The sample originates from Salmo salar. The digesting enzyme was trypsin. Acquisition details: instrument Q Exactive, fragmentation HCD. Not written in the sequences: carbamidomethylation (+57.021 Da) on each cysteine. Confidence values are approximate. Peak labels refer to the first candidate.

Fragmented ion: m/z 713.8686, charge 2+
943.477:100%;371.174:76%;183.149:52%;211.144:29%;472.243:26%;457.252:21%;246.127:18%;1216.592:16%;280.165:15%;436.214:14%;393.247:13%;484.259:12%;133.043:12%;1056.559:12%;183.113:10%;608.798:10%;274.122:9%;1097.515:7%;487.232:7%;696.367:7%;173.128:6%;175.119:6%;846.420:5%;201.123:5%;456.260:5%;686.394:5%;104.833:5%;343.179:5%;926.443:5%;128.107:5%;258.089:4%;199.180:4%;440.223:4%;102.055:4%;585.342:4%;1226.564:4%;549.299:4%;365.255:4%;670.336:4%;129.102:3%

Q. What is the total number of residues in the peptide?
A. Peptide length = 12 residues.

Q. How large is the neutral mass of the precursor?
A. Mass (neutral) 1425.723 Da, computed as (m/z − 1.00728) × 2.

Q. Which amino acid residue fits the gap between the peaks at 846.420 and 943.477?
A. The residue mass of proline (P) is 97.053, which matches the gap of 97.057.

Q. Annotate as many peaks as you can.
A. 175.12 -> y1; 457.25 -> y4; 585.34 -> y5; 686.39 -> y6; 846.42 -> y7; 943.48 -> y8; 472.24 -> y8++; 1056.56 -> y9; 1216.59 -> y10; 608.80 -> y10++; 211.14 -> b2; 371.17 -> b3; 484.26 -> b4; 440.22 -> y4-NH3; 926.44 -> y8-NH3; 183.15 -> a2; 343.18 -> a3; 456.26 -> a4; 246.13 -> int IC-CO; 258.09 -> int PC; 274.12 -> int IC; 487.23 -> int PCTK; 133.04 -> C(cam) immonium

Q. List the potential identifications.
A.
1. PICLPCTKPANR (99%)

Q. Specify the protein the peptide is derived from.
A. C3/C5 convertase (si:ch1073-280e3.1, A0A1S3NRD5), residues 633 to 644.

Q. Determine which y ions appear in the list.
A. y1, y4, y5, y6, y7, y8, y9 and y10.

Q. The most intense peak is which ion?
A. m/z 943.477 is due to y8, that is, the last 8 residues (PCTKPANR), charge 1+.